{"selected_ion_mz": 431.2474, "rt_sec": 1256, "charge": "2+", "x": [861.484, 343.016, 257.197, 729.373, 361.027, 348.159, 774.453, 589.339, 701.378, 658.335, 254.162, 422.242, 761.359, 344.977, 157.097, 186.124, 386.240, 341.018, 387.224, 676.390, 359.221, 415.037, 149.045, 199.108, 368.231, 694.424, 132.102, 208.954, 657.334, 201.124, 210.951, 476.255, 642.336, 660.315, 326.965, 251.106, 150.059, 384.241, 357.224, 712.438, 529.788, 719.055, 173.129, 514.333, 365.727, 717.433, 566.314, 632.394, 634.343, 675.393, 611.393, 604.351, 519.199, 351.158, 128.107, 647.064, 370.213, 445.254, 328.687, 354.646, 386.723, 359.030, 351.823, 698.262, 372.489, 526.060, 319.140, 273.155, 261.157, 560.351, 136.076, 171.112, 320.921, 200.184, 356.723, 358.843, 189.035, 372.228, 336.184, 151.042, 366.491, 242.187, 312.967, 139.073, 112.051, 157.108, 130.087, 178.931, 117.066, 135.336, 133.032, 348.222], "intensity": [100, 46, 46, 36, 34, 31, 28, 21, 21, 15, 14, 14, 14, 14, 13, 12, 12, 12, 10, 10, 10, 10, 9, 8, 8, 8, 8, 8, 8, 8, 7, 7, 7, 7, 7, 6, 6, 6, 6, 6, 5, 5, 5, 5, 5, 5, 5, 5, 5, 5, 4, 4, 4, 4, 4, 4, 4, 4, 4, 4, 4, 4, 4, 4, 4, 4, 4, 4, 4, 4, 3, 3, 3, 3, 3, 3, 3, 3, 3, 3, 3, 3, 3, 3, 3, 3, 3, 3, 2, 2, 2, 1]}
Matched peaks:
| m/z | ion |
|---|---|
| 150.059 | y1 |
| 251.106 | y2 |
| 348.159 | y3 |
| 476.255 | y4 |
| 589.339 | y5 |
| 717.433 | y6 |
| 359.221 | y6++ |
| 774.453 | y7 |
| 273.155 | b3 |
| 386.240 | b4 |
| 514.333 | b5 |
| 611.393 | b6 |
| 712.438 | b7 |
| 356.723 | b7++ |
| 368.231 | b4-H2O |
| 694.424 | b7-H2O |
| 117.066 | a2 |
| 422.242 | precursor-H2O++ |
| 861.484 | precursor |
Call: SGKLKPTM
Conf.: confident
Chemical formula: C37H68N10O11S
Calculated monoisotopic mass: 860.4790 Da
Error: +1.5 ppm
Intensity explained: 33%
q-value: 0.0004
Source protein: Hydroxysteroid dehydrogenase-like protein 2 (HSDL2, Q6YN16)
Protein's organism: Homo sapiens
Measured neutral mass: 860.480 Da
Residues the ladder does not order: none

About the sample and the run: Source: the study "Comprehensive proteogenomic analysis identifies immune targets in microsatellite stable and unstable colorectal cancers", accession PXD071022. The specimen is from Homo sapiens. Sample conditions: material: primary tumor tissue (colon); clinical group: colorectal adenocarcinoma; extract: HLA class I peptides (W6/32 immunoprecipitation). These peptides were analyzed without prior protease digestion. Instrument used: Orbitrap Ascend.